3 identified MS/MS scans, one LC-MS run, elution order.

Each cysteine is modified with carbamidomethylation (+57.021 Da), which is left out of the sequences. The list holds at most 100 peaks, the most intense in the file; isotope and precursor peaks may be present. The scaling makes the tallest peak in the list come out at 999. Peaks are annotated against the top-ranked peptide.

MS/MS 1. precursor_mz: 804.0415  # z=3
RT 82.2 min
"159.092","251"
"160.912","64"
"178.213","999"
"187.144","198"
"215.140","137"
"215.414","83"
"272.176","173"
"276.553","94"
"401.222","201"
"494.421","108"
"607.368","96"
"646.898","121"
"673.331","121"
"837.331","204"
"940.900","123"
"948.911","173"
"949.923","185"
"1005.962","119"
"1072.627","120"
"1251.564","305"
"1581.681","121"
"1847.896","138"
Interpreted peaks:
imm. W 159.092
a2 187.144
b2 215.140
b3 401.222
y7 837.331
y15 2+ 948.911
y10 1251.564
y13 1581.681
b15 1847.896
Best match: TLWIWECGITAK(+114.04)GCGDLCR
Probability correct: 0.90
PTMs: a diglycine remnant of ubiquitin on K12
Elemental formula: C103H160N30O31S3
Theoretical neutral mass: 2409.1028 Da
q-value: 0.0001
Protein match: Ribonuclease inhibitor (RNH1, P13489)
Residues the ladder does not order: T1-L2, W5-E6, C7-I9, T10-K12, G13-G15, D16-R19

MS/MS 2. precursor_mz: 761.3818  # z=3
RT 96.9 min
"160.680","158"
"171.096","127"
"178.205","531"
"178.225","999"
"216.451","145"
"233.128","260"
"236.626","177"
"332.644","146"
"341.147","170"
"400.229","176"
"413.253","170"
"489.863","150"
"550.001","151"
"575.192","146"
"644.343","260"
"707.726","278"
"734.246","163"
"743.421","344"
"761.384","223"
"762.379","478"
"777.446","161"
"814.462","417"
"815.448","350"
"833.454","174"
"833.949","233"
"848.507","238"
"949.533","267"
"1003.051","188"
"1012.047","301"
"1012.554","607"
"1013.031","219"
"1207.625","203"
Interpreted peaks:
b3 341.147
y4 400.229
y6 644.343
y7 743.421
parent 3+ 761.384
y8 814.462
Best match: DPQFAEDYIFK(+114.04)AVMLPGAR
Probability correct: 0.90
PTMs: a diglycine remnant of ubiquitin on K11
Elemental formula: C104H156N26O30S
Theoretical neutral mass: 2281.1201 Da
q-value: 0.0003
Protein match: 5'-3' exoribonuclease 2 (XRN2, Q9H0D6)
Residues the ladder does not order: D1-Q3, F4-K11, M14-L15, P16-R19

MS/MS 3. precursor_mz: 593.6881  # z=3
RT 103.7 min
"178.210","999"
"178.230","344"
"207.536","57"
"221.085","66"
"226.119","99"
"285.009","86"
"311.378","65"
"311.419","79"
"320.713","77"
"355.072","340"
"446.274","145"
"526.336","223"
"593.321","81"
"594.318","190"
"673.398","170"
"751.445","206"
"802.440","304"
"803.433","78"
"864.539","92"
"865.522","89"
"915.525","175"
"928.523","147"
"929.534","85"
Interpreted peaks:
y4 446.274
b4 526.336
y6 673.398
b6 751.445
y7 802.440
y8 915.525
Best match: K(+114.04)GLLPQILENLLSAR
Probability correct: 0.90
PTMs: a diglycine remnant of ubiquitin on K1
Elemental formula: C79H139N23O23
Theoretical neutral mass: 1778.0414 Da
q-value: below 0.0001
Protein match: DNA polymerase delta catalytic subunit (POLD1, P28340)
Residues the ladder does not order: K1-L4, P5-Q6, N10-L11, L12-R15

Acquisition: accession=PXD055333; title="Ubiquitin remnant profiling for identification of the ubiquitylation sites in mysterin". Biological source: Homo sapiens. The study maps ubiquitylation sites in the ubiquitin ligase mysterin by ubiquitin remnant (K-ε-GG) profiling. HEK293T cells transiently expressed FLAG-tagged wild-type mysterin or its RING finger, RZ finger, ATPase, or combined mutants, or an empty mock control, each in duplicate. Conditions of this sample: strain: HEK293T; material: cells; genotype: mysterin RING finger mutant (H4014N) overexpression; extract: K-ε-GG ubiquitin remnant peptide enrichment. Peptides were generated by digestion with trypsin. Which instrument and fragmentation? Orbitrap Fusion Lumos and HCD.